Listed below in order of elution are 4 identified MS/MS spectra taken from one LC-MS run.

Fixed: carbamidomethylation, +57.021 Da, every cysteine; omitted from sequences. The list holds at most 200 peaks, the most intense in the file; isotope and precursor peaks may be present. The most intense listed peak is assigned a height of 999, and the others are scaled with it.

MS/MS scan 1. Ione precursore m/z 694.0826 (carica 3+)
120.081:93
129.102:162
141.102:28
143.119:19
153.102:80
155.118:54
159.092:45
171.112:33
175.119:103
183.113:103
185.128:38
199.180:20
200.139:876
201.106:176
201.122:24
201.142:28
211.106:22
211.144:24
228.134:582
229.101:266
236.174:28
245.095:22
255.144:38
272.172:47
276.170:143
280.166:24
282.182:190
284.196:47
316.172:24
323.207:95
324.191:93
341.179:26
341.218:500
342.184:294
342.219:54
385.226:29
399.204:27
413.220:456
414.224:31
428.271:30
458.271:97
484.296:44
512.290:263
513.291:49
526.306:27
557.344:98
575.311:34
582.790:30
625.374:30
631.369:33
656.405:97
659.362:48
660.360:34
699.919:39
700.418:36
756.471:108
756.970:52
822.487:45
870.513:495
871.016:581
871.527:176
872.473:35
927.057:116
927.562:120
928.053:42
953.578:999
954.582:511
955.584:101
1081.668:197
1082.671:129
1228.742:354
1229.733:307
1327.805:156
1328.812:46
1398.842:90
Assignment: NLLPMLAVFKPTVVVSVPR (99%)
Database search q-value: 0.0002
Residues whose order the peaks leave open: N1-L2, P4-M5, P11-V13, S16-V17
Matched peaks:
y9	953.578
a2	200.139
b2	228.134
y16^2+ iso1	871.016
y9 iso1	954.582
b3	341.218
y16^2+	870.513
internal PMLA	413.220
y11	1228.742
y11 iso1	1229.733
internal LPM	342.184
internal PM	229.101
internal PMLAV	512.290
y10	1081.668
y16^2+ iso2	871.527
internal PM-CO	201.106
y12	1327.805
internal FK	276.170
y10 iso1	1082.671
y17^2+ iso1	927.562
y17^2+	927.057
y14^2+	756.471
internal TV-H2O	183.113
y1	175.119
y9 iso2	955.584
y5	557.344
y6	656.405
y4	458.271
b3-H2O	323.207
imm. F	120.081
b3-NH3	324.191
y13	1398.842
b3 iso1	342.219
y14^2+ iso1	756.970
internal PMLAV iso1	513.291
internal PMLAVF	659.362
y2	272.172
internal LAV	284.196
y12 iso1	1328.812
y17^2+ iso2	928.053
y13^2+	699.919
y2-NH3	255.144
internal LA	185.128
y13^2+ iso1	700.418
internal PMLAVF iso1	660.360
internal AV	171.112
internal PMLA iso1	414.224
a2 iso1	201.142
internal TV	201.122
internal MLA	316.172
internal LP	211.144
b2-NH3	211.106
internal AV-CO	143.119

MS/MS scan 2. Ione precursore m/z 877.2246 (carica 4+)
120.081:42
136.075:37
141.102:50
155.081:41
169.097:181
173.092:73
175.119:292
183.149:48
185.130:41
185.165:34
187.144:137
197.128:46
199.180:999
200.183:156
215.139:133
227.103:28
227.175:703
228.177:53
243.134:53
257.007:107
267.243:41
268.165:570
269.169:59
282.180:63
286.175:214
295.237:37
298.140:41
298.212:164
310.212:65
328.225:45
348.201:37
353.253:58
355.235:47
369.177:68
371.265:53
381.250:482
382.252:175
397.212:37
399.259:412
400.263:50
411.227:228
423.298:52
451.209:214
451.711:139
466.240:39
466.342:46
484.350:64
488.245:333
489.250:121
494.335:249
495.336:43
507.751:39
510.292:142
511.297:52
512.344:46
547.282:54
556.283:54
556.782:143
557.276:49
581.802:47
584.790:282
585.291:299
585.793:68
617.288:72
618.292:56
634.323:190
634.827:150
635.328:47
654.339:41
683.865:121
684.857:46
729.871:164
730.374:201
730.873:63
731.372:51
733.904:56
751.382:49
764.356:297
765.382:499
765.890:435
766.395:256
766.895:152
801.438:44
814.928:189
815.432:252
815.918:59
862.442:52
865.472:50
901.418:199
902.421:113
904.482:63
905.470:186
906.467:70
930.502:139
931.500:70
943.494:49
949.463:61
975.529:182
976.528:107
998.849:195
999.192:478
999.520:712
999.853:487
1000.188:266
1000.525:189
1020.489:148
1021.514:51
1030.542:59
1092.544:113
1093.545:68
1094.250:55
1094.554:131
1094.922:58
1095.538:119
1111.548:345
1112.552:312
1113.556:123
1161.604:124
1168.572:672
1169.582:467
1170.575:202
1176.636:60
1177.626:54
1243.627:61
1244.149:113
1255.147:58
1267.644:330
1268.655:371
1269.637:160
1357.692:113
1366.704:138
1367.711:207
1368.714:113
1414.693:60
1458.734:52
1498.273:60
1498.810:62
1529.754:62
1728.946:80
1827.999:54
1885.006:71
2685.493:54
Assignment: LIATLPALEVPRPDWPAEAVVVGPLHFEPTDR (90%)
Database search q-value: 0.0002
Residues whose order the peaks leave open: P6-V20, P29-D31
Matched peaks:
a2	199.180
y27^3+ iso2	999.520
b2	227.175
y10	1168.572
internal GPL	268.165
y27^3+ iso3	999.853
b4-H2O	381.250
y27^3+ iso1	999.192
y10 iso1	1169.582
b4	399.259
y11 iso1	1268.655
y9	1111.548
y4	488.245
y11	1267.644
y9 iso1	1112.552
y10^2+ iso1	585.291
y6	764.356
y1	175.119
y10^2+	584.790
b5-H2O	494.335
internal PALE	411.227
internal IAT	286.175
y7^2+	451.209
y12 iso1	1367.711
y10 iso2	1170.575
y7	901.418
y27^3+	998.849
y11^2+	634.323
internal PA	169.097
b4-H2O iso1	382.252
b3	298.212
y11 iso2	1269.637
a2 iso1	200.183
y11^2+ iso1	634.827
internal PALEV	510.292
y7^2+ iso1	451.711
y12	1366.704
internal TL-CO	187.144
internal TL	215.139
y9 iso2	1113.556
y12^2+	683.865
y4 iso1	489.250
y12 iso2	1368.714
y7 iso1	902.421
internal AT	173.092
y5	617.288
y10^2+ iso2	585.793
internal PAEA	369.177
a5	484.350
internal LPA	282.180
internal GPL iso1	269.169
y5 iso1	618.292
y9^2+	556.283
b2 iso1	228.177
internal LE	243.134
a4	371.265
internal PALEV iso1	511.297
internal PA-CO	141.102
b4 iso1	400.263
internal VVVG	355.235
y11^2+ iso2	635.328
b5	512.344
internal VP	197.128
b5-H2O iso1	495.336
imm. F	120.081
internal IA	185.130
internal GP	155.081
internal PAE	298.140
internal PRPD	466.240
y8^2+	507.751
internal PLH	348.201
internal EP	227.103

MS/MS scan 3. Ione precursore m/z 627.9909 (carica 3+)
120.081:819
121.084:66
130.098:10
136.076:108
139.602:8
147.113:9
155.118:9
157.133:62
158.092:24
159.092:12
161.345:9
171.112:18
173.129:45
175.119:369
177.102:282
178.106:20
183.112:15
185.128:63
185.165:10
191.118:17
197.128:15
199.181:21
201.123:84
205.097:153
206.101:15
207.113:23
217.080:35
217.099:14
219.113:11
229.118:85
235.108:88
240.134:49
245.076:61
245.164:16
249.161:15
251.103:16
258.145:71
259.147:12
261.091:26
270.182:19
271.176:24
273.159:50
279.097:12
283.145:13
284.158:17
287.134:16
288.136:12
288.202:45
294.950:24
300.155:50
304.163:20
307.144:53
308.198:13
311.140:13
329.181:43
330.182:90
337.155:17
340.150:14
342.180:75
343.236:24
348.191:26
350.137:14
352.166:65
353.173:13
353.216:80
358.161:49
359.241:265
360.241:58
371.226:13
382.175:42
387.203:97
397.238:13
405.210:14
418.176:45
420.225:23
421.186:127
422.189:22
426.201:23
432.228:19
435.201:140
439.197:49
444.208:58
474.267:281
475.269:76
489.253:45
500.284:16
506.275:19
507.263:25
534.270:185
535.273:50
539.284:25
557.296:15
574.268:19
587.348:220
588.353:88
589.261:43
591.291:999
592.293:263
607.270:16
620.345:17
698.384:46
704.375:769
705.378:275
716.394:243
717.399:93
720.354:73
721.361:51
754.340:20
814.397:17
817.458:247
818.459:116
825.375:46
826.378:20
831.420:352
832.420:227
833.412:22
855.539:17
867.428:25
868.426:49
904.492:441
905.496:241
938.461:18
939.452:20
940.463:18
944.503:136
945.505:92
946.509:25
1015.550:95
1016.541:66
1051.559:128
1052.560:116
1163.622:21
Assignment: ISGLADYFALDELDAIR (99%)
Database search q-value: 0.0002
Residues whose order the peaks leave open: I1-S2, A5-D6
Matched peaks:
imm. F	120.081
y1	175.119
y7	831.420
y4	474.267
y3	359.241
y6	716.394
y7 iso1	832.420
y5	587.348
y8	944.503
b10	1051.559
b10 iso1	1052.560
imm. Y	136.076
y9	1015.550
y6 iso1	717.399
y8 iso1	945.505
y5 iso1	588.353
internal LD	229.118
b2	201.123
b4-H2O	353.216
y4 iso1	475.269
b7	720.354
b3	258.145
y9 iso1	1016.541
imm. F iso1	121.084
internal LA	185.128
internal LA-CO	157.133
internal DE	245.076
y3 iso1	360.241
b7 iso1	721.361
internal LAD	300.155
b3-H2O	240.134
internal LDE	358.161
y6-H2O	698.384
y2	288.202
a2	173.129
internal SGLA	329.181
internal YFA	382.175
internal DE-CO	217.080
b6-H2O	539.284
b8	867.428
y8 iso2	946.509
y1-NH3	158.092
a4	343.236
y2-NH3	271.176
y7 iso2	833.412
b9 iso1	939.452
internal GL	171.112
b9 iso2	940.463
b9	938.461
internal FA-CO	191.118
y7-NH3	814.397
internal DY-CO	251.103
b2-H2O	183.112
b6	557.296
internal LDE-H2O	340.150
internal ADY	350.137
b4	371.226
internal YF-CO	283.145
internal YF	311.140
internal DY	279.097
b3 iso1	259.147
internal FA	219.113

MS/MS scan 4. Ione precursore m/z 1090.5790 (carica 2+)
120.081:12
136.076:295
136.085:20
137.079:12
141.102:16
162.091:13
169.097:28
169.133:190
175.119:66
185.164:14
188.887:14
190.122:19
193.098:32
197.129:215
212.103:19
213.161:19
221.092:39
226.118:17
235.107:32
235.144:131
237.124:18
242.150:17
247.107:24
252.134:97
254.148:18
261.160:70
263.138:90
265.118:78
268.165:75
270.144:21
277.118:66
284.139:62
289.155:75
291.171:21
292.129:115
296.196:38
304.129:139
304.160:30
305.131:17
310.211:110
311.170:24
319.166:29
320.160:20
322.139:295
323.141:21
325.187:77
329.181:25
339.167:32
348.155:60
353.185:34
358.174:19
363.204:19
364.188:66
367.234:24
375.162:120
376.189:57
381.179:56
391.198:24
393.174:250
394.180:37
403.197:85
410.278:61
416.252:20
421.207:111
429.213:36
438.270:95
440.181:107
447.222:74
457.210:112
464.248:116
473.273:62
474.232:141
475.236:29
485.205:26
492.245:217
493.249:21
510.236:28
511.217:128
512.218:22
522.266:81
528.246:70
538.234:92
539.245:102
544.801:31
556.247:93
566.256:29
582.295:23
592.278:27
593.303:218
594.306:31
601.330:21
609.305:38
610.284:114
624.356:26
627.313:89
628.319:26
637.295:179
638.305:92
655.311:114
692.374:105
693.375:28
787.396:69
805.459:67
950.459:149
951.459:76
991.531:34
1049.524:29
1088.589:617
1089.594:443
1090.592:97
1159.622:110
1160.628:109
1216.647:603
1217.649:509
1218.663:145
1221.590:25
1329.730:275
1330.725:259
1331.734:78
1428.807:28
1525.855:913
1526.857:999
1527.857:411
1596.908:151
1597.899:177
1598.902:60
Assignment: VYTGYAPVIGAPWLVAFAER (99%)
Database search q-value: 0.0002
Residues whose order the peaks leave open: V1-Y2, F17-A18
Matched peaks:
y14 iso1	1526.857
y14	1525.855
y9	1088.589
y11	1216.647
y11 iso1	1217.649
y9 iso1	1089.594
y14 iso2	1527.857
imm. Y	136.076
internal YTG	322.139
y12	1329.730
y12 iso1	1330.725
internal TGYA	393.174
y5	593.303
internal PV	197.129
internal PV-CO	169.133
b6-H2O	637.295
y15 iso1	1597.899
y15	1596.908
y11 iso2	1218.663
internal YTG-H2O	304.129
a2	235.144
internal GYA	292.129
b6	655.311
b4	421.207
y10	1159.622
internal PVI	310.211
y10 iso1	1160.628
y6	692.374
prec^2+	1090.592
internal PVIGA	438.270
b6-H2O iso1	638.305
b2	263.138
a6	627.313
b4-H2O	403.197
y4	522.266
internal YT	265.118
y12 iso2	1331.734
internal APV	268.165
y7	805.459
b3	364.188
y1	175.119
internal PW	284.139
y15 iso2	1598.902
internal FAE	348.155
internal GY	221.092
internal TGYA iso1	394.180
y8	991.531
internal YA	235.107
internal GY-CO	193.098
y5 iso1	594.306
y2	304.160
b5-H2O	566.256
internal AP	169.097
y13	1428.807
y6 iso1	693.375
a6 iso1	628.319
internal YTGY	485.205
internal PVIG	367.234
internal YT-H2O	247.107
internal YTG iso1	323.141
y3-NH3	358.174
internal YT-CO	237.124
internal YTG-H2O iso1	305.131
internal IGA	242.150
internal GAP	226.118
internal AP-CO	141.102
imm. Y iso1	137.079
imm. F	120.081
Looks chimeric with: VIASAAANAQNNGGLDPATLVVATVYADQGPTAK/3 at m/z 1090.23, with b2 213.161, y4 416.252, y5 473.273, y6 601.330, y8 787.396, y9 950.459, y10 1049.524

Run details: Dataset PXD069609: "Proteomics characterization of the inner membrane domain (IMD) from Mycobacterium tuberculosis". The biological source of the sample is Mycobacterium tuberculosis TBR27. Membrane domains of Mycobacterium tuberculosis were separated by sucrose density gradient into the inner membrane domain (IMD) and the conventional plasma membrane-cell wall fraction (PM-CW). Proteomes were compared in biological triplicates. A separate IP experiment used PyrD-HA to purify IMD vesicles, with wild-type as negative control. Conditions of this sample: material: inner membrane domain fraction; medium: Middlebrook 7H9 with OADC. Peptides were generated by digestion with trypsin. For these measurements the instrument was Q Exactive.